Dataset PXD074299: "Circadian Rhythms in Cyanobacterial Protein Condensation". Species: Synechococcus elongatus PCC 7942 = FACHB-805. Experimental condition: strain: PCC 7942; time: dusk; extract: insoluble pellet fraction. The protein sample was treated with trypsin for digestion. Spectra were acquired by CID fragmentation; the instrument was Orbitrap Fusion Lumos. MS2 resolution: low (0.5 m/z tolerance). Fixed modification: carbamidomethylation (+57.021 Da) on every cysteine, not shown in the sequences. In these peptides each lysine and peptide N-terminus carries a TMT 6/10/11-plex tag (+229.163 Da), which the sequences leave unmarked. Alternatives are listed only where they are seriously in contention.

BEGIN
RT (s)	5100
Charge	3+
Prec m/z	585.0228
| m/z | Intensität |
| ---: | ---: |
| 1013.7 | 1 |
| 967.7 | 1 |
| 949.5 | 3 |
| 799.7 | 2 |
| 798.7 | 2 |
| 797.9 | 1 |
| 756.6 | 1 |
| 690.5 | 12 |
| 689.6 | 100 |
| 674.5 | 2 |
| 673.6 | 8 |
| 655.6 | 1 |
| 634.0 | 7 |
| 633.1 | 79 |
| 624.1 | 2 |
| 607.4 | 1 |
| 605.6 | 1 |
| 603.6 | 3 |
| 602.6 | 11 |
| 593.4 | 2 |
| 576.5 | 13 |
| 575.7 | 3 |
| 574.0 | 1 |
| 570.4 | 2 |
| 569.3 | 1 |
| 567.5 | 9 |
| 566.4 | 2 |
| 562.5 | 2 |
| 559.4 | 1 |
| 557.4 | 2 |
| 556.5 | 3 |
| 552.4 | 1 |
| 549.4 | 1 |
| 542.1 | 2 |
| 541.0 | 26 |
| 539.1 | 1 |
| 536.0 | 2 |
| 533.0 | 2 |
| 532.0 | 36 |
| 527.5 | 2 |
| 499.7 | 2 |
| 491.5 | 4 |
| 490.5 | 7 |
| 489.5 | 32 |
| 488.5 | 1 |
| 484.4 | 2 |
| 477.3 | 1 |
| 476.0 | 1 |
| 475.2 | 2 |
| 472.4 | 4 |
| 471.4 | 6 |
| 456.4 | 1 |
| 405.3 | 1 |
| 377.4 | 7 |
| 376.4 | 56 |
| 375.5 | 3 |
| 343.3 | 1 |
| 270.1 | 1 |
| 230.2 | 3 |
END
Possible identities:
1. SYISEASIALLK, confident, 99%
PTMs: only the fixed ones; Precursor mass error: +1.5 ppm; Intensity explained: 82%; Cleavages seen: 5 of 11; Protein: Transcriptional regulator, GntR family (Synpcc7942_0090, Q31S47); Protein positions: 310-321; Precursor neutral mass: 1752.047 Da
Peak identities: 376.4 [y1], 377.4 [y1 isotope], 471.4 [y2-H2O], 489.5 [y2], 490.5 [y2 isotope], 532.0 [b8-H2O^2+], 541.0 [b8^2+], 567.5 [b9-H2O^2+], 576.5 [b9^2+], 593.4 [b3], 602.6 [y3], 603.6 [y3 isotope], 624.1 [b10-H2O^2+], 633.1 [b10^2+], 673.6 [y4], 674.5 [y4 isotope], 689.6 [b11^2+], 949.5 [b7-H2O]